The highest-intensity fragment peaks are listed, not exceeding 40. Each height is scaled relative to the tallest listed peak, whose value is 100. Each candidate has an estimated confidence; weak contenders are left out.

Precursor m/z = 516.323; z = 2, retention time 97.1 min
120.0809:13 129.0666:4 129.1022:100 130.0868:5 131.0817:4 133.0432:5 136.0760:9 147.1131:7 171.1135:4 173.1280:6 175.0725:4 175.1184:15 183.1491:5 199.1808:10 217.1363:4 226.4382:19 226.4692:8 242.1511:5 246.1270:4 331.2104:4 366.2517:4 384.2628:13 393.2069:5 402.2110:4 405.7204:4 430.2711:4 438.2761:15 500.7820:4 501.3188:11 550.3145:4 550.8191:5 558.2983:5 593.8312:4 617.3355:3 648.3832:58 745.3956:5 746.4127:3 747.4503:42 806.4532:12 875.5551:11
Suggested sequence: GVKVFAVGVR (near certain, 99%)
Modifications: none
Calculated mass: 1030.6287 Da
Intensity explained: 66%
Backbone bonds with an ion: 7 of 9
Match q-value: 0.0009
Protein match: Collagen alpha-3(VI) chain (COL6A3, P12111)
Location: 1770-1779
Taxon: Homo sapiens
Observed mass: 1030.631 Da
Fragment matches: a2 129.1022, y6 648.3832, y7 747.4503, y8^2 438.2761, y1 175.1184, imm. F 120.0809, b4 384.2628, y5 501.3188, y8 875.5551, b4-H2O 366.2517, y4 430.2711, internal-AV 171.1135, y3 331.2104

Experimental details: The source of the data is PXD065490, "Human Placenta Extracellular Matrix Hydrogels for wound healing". Organism of origin: Homo sapiens. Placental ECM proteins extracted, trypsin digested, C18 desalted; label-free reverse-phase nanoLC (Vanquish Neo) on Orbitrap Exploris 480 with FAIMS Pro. Conditions of this sample: material: decellularized placental extracellular matrix. Protease used: trypsin. For these measurements the instrument was Orbitrap Exploris 480.